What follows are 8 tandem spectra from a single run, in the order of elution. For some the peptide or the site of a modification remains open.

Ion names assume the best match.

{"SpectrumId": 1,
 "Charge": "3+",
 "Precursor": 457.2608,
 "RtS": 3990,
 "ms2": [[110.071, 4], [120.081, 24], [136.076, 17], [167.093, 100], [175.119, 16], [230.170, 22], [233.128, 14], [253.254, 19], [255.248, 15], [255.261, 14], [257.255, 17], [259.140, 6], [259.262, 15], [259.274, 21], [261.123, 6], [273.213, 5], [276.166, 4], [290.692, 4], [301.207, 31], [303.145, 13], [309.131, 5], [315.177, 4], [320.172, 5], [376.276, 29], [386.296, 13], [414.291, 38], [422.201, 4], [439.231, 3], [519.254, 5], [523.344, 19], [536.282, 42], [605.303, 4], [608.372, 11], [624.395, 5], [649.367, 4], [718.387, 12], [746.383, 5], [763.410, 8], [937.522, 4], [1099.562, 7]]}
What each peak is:
  120.081 Imm-F
  230.170 whole tag
  273.213 a1
  301.207 b1
  376.276 y1
  523.344 y2
  624.395 y3
  718.387 a4
  746.383 b4
Rank 1: [TMT6plex]-AC[Carbamidomethyl]ERTFK[TMT6plex] (55%); alternatively IYRPSETFK[TMT6plex] (15%)
The evidence is split between these peptides.
Precursor neutral mass: 1368.761 Da

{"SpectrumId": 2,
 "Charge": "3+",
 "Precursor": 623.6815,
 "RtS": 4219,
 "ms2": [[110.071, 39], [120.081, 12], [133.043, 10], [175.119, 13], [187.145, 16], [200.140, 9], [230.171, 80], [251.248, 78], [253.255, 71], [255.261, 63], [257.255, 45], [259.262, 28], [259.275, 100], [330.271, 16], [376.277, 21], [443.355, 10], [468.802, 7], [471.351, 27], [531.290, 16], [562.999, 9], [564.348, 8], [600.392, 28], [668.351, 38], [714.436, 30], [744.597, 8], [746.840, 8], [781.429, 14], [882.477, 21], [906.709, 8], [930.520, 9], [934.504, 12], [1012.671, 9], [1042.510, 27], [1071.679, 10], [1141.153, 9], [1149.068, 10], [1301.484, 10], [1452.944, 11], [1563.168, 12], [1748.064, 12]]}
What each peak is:
  110.071 Imm-H
  133.043 Imm-C(cam)
  175.119 y1
  230.171 whole tag
  330.271 a1
  443.355 a2
  471.351 b2
  531.290 y4
  600.392 b3
  668.351 y5
  714.436 b4
  781.429 y6
  882.477 y7
  1042.510 y8
Rank 1: K[TMT6plex]LENLC[Carbamidomethyl]TIHENIR (98%)
Modified residues: a TMT 6/10/11-plex tag on K1 and carbamidomethylation on C6
Explained intensity: 38%
Precursor neutral mass: 1868.023 Da
Order not shown by the fragments: K1-L2, E10-I12

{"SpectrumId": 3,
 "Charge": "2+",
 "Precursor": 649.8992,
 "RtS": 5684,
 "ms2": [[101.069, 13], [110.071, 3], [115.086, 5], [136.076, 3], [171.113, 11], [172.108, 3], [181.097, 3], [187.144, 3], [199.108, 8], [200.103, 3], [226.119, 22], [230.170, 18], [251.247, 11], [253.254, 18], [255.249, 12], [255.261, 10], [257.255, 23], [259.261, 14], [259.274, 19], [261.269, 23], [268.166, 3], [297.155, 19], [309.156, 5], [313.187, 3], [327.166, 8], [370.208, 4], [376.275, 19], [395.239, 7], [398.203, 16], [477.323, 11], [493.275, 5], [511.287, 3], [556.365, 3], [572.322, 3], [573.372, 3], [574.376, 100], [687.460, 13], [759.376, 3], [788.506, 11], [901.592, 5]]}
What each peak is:
  101.069 Imm-Q
  171.113 a2
  172.108 int(QA-CO)
  181.097 b2-H2O
  199.108 b2
  200.103 int(QA)
  226.119 int(PQ)
  230.170 whole tag
  297.155 int(PQA)
  309.156 b3-H2O
  313.187 int(QAL)
  327.166 b3
  370.208 a4
  376.275 y1
  398.203 b4
  477.323 y2
  493.275 b5-H2O
  511.287 b5
  556.365 y3-H2O
  574.376 y3
  687.460 y4
  788.506 y5
  901.592 y6
Rank 1: TPQALTIPTK[TMT6plex] (99%)
Modified residues: a TMT 6/10/11-plex tag on K10
Explained intensity: 65%
Precursor neutral mass: 1297.784 Da
Order not shown by the fragments: T1-P2

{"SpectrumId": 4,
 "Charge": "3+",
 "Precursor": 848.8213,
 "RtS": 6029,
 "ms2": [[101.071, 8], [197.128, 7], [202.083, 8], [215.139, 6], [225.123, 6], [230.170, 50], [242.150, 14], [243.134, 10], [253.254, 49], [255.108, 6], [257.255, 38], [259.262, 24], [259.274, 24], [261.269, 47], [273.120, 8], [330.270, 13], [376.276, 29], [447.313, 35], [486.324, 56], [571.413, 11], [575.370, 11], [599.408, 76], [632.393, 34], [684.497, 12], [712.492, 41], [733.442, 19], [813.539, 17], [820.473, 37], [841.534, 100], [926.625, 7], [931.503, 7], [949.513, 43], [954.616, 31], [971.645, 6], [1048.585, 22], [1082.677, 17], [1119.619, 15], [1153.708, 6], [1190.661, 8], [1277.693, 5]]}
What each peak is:
  101.071 Imm-Q
  202.083 int(NS)
  215.139 int(LE-CO)
  225.123 int(LE-H2O)
  230.170 whole tag
  242.150 int(QL)
  243.134 int(LE)
  255.108 int(ANS-H2O)
  273.120 int(ANS)
  330.270 a1
  376.276 y1
  447.313 y2
  486.324 b2
  571.413 a3
  575.370 y3
  599.408 b3
  632.393 y4
  684.497 a4
  712.492 b4
  733.442 y5
  813.539 a5
  820.473 y6
  841.534 b5
  926.625 a6
  931.503 y7-H2O
  949.513 y7
  954.616 b6
  1048.585 y8
  1082.677 b7
  1119.619 y9
  1153.708 b8
  1190.661 y10
  1277.693 y11
Rank 1: K[TMT6plex]QLLELQANSAAVESTGQAK[TMT6plex] (99%)
Modified residues: a TMT 6/10/11-plex tag on K1 and a TMT 6/10/11-plex tag on K20
Explained intensity: 80%
Precursor neutral mass: 2543.442 Da
Order not shown by the fragments: K1-Q2

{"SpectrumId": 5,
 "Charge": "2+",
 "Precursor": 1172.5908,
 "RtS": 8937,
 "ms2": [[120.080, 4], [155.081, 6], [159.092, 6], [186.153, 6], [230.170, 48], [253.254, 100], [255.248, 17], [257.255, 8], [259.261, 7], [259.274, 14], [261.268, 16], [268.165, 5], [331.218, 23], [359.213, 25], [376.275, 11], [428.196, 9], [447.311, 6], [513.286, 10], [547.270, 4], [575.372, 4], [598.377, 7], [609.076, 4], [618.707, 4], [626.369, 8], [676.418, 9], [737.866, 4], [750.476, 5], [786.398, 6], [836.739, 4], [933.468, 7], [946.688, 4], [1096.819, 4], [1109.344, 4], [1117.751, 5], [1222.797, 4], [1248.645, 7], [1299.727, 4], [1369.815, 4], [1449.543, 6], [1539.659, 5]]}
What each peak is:
  120.080 Imm-F
  159.092 Imm-W
  230.170 whole tag
  268.165 int(PGI)
  331.218 a1
  359.213 b1
  376.275 y1
  428.196 int(PGIC[Carbamidomethyl])
  447.311 y2
  513.286 b3
  575.372 y3
  598.377 a4
  626.369 b4
  676.418 y4
  786.398 b5
  933.468 b6
  1248.645 y9
Rank 1: [TMT6plex]-EPGIC[Carbamidomethyl]FYGEEAWTQAK[TMT6plex] (99%)
Modified residues: a TMT 6/10/11-plex tag on the N-terminus, carbamidomethylation on C5 and a TMT 6/10/11-plex tag on K16
Explained intensity: 45%
Precursor neutral mass: 2343.167 Da
Order not shown by the fragments: P2-G3, G8-W12

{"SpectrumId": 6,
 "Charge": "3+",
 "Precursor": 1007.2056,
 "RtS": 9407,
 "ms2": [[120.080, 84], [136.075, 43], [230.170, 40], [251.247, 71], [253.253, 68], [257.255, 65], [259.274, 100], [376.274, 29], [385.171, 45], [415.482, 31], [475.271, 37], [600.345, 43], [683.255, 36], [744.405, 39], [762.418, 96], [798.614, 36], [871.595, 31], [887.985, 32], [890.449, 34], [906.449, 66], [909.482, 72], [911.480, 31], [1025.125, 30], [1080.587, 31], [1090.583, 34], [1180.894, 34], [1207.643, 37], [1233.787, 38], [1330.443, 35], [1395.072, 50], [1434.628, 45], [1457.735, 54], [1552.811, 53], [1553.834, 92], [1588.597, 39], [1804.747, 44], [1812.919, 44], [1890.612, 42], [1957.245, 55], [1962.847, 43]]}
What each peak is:
  120.080 Imm-F
  136.075 Imm-Y
  230.170 whole tag
  385.171 int(PTAD)
  475.271 b3
  600.345 y5
  744.405 b6-H2O
  762.418 b6
  909.482 b7
  1207.643 b10
  1552.811 y14
  1812.919 y16
Rank 1: [TMT6plex]-ASSVTSFVAQPYPTADVIEVQPNTIR (60%)
Precursor neutral mass: 3018.595 Da

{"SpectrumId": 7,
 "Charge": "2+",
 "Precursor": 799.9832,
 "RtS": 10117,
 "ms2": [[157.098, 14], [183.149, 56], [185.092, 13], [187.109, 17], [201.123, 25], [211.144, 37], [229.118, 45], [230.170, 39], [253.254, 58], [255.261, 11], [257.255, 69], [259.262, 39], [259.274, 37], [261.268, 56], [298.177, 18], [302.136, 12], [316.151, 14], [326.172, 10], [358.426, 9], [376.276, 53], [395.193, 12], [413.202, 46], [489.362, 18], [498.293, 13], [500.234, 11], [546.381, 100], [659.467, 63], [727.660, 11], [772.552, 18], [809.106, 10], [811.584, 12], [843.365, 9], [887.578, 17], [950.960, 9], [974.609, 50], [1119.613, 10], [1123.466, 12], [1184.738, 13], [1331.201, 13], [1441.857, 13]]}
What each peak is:
  201.123 a2
  229.118 b2
  230.170 whole tag
  298.177 int(SPI)
  302.136 int(DVS)
  316.151 int(ISD)
  376.276 y1
  413.202 int(PISD)
  489.362 y2
  546.381 y3
  659.467 y4
  772.552 y5
  887.578 y6
  974.609 y7
  1184.738 y9
Rank 1: LDVSPISDIIGIK[TMT6plex] (99%)
Modified residues: a TMT 6/10/11-plex tag on K13
Explained intensity: 49%
Precursor neutral mass: 1597.952 Da
Order not shown by the fragments: L1-D2, V3-S4, P5-I6

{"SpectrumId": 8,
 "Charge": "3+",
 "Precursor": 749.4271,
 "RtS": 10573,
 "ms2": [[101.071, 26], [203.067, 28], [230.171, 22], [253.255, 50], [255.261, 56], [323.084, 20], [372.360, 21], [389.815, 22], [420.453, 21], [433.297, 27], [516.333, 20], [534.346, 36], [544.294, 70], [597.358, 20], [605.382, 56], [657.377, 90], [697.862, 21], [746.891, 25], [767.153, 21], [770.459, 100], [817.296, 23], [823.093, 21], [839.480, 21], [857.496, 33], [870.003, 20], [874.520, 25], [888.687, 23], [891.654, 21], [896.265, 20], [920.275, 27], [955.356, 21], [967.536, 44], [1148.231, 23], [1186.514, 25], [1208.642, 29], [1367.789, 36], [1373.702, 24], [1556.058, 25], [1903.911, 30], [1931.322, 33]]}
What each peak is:
  101.071 Imm-Q
  230.171 whole tag
  433.297 y2
  516.333 y3-H2O
  534.346 y3
  544.294 b3
  605.382 y4
  657.377 b4
  770.459 b5
  839.480 b6-H2O
  857.496 b6
  967.536 b7-H2O
Rank 1: [TMT6plex]-QADLLSQVSDELIATGK[TMT6plex] (90%)
Modified residues: a TMT 6/10/11-plex tag on the N-terminus and a TMT 6/10/11-plex tag on K17
Explained intensity: 43%
Precursor neutral mass: 2245.259 Da
Order not shown by the fragments: Q1-D3, Q7-I13, G16-K17

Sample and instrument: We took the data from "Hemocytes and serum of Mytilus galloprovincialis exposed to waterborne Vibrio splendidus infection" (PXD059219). The analysed material came from Mytilus galloprovincialis. Mediterranean mussels were challenged with waterborne Vibrio splendidus for 24 hours and hemolymph proteomes were compared with unchallenged controls. Hemocytes and serum were analysed separately, each as a TMT 10-plex of 5 control and 5 infected pools, fractionated into 8 high-pH fractions. Sample conditions: run type: fraction series; material: hemocytes; tmt mix: 5 control and 5 Vibrio splendidus infected pools; fraction: high pH fraction 5. The peptides come from proteins digested with trypsin. The experiment used LTQ Orbitrap Elite as its mass spectrometer.